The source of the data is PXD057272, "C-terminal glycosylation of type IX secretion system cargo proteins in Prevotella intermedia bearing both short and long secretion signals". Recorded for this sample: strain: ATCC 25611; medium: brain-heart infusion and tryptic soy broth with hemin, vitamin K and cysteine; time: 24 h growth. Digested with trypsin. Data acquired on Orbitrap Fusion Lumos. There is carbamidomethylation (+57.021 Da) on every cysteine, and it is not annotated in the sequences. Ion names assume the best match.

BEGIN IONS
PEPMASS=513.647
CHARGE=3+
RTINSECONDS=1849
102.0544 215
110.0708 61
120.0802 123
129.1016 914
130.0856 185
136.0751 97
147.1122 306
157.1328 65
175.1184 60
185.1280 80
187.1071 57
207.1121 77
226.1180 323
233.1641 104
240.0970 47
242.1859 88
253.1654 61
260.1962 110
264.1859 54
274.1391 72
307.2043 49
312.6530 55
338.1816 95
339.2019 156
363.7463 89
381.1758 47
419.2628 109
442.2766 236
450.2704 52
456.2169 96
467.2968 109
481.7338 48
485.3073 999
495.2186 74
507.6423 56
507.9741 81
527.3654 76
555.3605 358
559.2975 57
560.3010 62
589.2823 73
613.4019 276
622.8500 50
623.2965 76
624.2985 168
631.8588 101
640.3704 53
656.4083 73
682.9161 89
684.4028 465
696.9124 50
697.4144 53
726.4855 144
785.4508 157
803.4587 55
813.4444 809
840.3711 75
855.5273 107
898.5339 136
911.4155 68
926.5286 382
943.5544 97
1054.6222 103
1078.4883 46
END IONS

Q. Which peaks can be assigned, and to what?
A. y1+ +K 147.1122, y2+ +L 260.1962, y4+ +PQ 485.3073, y5+ +K 613.4019, y5++ 307.2043, y6+ +L 726.4855, y6++ 363.7463, y7+ +E 855.5273, b4+ 442.2766, b5+ +L 555.3605, b6+ +E 684.4028, b7+ +E 813.4444, b8+ +L 926.5286, b9+ +K 1054.6222, b11++ +PQ 640.3704, b12++ +L 696.9124, y1-H2O+ 129.1016, y1-NH3+ 130.0856, y2-H2O+ 242.1859, y4-H2O+ 467.2968, y7-H2O++ 419.2628, b2-NH3+ 253.1654, b11-NH3++ 631.8588, a5+ 527.3654, a6+ 656.4083, a7+ 785.4508, a8+ 898.5339, parent-H2O+++ 507.6423, parent-NH3+++ 507.9741, PQ internal 226.1180, PQL internal 339.2019, immonium E 102.0544, b12++ iso1 697.4144

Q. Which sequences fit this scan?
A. LRATLEELKPQLK
Assignment confidence: almost certain